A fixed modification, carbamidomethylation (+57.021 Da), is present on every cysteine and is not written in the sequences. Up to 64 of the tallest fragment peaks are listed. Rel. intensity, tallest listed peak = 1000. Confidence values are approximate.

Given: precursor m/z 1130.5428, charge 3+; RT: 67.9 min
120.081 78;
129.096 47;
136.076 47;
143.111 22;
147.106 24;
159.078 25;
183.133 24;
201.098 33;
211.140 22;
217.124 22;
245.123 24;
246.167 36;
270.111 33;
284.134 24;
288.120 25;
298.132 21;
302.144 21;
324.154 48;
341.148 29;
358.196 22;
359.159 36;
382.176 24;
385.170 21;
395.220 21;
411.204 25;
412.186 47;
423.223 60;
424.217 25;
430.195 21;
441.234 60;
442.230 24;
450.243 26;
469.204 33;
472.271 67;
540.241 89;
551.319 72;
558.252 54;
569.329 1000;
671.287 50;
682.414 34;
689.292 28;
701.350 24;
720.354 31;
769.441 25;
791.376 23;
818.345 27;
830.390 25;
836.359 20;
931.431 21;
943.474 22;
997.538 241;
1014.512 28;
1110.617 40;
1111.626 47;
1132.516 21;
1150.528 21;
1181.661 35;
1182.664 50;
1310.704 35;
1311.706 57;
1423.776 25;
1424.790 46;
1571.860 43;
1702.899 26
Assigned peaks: 450.243 y4 | 701.350 y6 | 830.390 y7 | 943.474 y8 | 1014.512 y9 | 120.081 F immonium | 136.076 Y immonium
Sequence: FPLYNLGFGNNLNYNFLENMALENHGFAR (60%)
Precursor neutral mass: 3388.607 Da
Probably co-isolated: GTEAAGAMFLEAIPMSIPPEVK/2 at m/z 1130.07, with 159.078 b2 | 288.120 b3 | 430.195 b5 | 558.252 b7 | 569.329 y5 | 682.414 y6 | 689.292 b8 | 769.441 y7 | 836.359 b9 | 997.538 y9 | 1110.617 y10 | 1181.661 y11 | 1310.704 y12

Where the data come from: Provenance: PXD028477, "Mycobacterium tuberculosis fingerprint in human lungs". Organisms in this study: Homo sapiens and Mycobacterium tuberculosis H37Rv. Proof-of-concept study testing whether pulmonary tuberculosis can be diagnosed from exhaled breath condensate (EBC) by detecting Mycobacterium tuberculosis lipids, lipoarabinomannan and proteins. Label-free proteomics compared individual EBCs from smear-positive adult TB patients and culture- or smear-positive children with healthy adults, healthy children and adults with bacterial pneumonia, and followed some children during anti-TB treatment. Sample details: material: exhaled breath condensate; extract: total protein, trypsin digest. The peptides come from proteins digested with trypsin. Which instrument? Q Exactive HF-X.